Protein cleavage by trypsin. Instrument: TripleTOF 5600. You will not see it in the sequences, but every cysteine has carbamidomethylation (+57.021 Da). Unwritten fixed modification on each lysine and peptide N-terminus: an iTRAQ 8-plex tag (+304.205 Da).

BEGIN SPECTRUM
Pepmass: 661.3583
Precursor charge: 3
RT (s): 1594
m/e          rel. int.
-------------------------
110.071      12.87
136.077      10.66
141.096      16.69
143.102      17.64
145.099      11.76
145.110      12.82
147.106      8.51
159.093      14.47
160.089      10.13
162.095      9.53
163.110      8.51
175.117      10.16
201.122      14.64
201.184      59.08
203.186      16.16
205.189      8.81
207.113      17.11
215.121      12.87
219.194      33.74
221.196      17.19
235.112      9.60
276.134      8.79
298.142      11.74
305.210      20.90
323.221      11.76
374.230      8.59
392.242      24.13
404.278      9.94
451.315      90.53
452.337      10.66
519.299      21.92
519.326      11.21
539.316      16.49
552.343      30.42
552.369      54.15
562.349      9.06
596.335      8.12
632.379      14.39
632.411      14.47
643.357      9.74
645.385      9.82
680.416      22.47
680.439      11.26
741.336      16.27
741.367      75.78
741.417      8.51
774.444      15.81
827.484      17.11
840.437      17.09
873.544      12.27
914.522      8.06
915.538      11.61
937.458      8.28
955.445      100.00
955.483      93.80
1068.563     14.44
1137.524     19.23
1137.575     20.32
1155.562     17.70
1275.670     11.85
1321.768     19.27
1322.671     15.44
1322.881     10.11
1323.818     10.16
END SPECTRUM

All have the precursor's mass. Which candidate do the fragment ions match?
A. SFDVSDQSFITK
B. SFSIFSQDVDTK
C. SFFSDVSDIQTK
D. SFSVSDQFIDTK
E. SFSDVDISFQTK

Best fit: E

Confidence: 99%
Peak assignments: 305.210: whole tag | 392.242: b(1) | 451.315: y(1) | 539.316: b(2) | 552.369: y(2) | 680.416: y(3) | 741.367: b(4) | 827.484: y(4) | 840.437: b(5) | 914.522: y(5) | 937.458: b(6)-H2O | 955.483: b(6) | 1068.563: b(7) | 1137.575: b(8)-H2O | 1155.562: b(8)